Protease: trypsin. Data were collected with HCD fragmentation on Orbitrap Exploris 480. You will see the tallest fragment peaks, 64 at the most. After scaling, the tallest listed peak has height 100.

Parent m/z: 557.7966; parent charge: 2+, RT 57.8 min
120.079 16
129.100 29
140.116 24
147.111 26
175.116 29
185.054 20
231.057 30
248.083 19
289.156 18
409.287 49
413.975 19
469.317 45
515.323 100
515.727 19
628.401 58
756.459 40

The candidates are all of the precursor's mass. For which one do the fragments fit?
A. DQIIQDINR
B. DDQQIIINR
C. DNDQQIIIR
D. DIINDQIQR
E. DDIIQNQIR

Select B (DDQQIIINR).

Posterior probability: 99%
Marked peaks: {"y1": 175.116, "y2": 289.156, "y4": 515.323, "y5": 628.401, "y6": 756.459, "b2": 231.057}